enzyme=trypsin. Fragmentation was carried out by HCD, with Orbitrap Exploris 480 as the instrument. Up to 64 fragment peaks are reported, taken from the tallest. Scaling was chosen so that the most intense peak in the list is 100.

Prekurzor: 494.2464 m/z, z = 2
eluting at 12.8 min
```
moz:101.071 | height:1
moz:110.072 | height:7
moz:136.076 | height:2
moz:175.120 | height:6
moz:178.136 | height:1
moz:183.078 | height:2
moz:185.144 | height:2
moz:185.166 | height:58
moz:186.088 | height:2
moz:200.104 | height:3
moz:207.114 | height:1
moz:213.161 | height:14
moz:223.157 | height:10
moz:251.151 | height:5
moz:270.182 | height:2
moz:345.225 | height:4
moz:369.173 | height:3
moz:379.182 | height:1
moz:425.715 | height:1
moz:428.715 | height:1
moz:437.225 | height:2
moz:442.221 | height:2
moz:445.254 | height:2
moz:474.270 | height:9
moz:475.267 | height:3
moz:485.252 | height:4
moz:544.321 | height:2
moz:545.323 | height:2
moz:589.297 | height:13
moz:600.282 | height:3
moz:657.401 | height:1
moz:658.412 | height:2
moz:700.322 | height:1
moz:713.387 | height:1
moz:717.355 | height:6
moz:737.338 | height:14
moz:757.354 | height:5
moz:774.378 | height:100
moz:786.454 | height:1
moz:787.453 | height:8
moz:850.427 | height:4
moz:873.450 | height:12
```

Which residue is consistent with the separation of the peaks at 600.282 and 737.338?
Observed 137.056, residue mass 137.059, matched to histidine (H).

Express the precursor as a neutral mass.
986.478 Da, obtained as 2 × (m/z − 1.00728).

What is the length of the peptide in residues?
Its length is 7 residues.

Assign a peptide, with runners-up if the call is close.
HIHDFYR
Estimated confidence: 99%

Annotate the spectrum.
imm(H) 110.072; imm(Y) 136.076; y1 175.120; a2 223.157; b2 251.151; y5(2+) 369.173; y6(2+) 425.715; y3 485.252; y4 600.282; y5 737.338; y6 850.427